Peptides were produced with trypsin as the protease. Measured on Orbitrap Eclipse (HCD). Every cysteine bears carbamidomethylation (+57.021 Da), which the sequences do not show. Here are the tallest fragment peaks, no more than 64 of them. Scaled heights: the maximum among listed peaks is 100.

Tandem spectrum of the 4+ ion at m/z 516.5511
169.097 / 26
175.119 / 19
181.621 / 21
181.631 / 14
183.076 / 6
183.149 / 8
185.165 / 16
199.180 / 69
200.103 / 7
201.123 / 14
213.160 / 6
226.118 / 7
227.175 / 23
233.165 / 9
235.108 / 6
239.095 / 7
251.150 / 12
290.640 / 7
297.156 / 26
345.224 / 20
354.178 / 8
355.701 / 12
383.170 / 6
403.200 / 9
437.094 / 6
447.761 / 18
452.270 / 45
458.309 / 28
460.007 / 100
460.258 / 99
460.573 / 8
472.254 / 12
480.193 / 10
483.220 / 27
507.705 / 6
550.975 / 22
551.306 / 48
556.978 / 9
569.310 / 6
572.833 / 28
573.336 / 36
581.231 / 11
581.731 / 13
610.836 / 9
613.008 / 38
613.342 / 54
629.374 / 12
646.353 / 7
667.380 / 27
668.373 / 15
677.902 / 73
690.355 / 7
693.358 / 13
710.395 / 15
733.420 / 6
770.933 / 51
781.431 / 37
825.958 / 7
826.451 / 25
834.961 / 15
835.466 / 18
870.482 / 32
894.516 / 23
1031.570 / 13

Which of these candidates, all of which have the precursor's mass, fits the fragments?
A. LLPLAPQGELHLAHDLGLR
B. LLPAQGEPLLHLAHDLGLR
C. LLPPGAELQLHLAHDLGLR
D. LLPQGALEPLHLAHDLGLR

Answer: B, LLPAQGEPLLHLAHDLGLR.

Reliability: 99%
Identified fragments: 460.007 y17⁴⁺; 460.258 y17⁴⁺ isotope; 677.902 y12²⁺; 199.180 a2; 613.342 y17³⁺ isotope; 770.933 y14²⁺; 452.270 y12³⁺; 613.008 y17³⁺; 781.431 y7; 573.336 y5; 870.482 y16²⁺; 572.833 y10²⁺; 458.309 y4; 483.220 PAQGE internal; 169.097 PA internal; 297.156 PAQ internal; 826.451 y15-NH3²⁺; 894.516 y8; 227.175 b2; 345.224 y3; 175.119 y1; 835.466 y15²⁺ isotope; 447.761 y8²⁺; 710.395 y6; 834.961 y15²⁺; 1031.570 y9; 629.374 y11²⁺; 355.701 y6²⁺; 251.150 LH internal; 556.978 y15³⁺; 354.178 PAQG internal; 200.103 AQ internal; 825.958 y15-H2O²⁺; 733.420 y13-H2O²⁺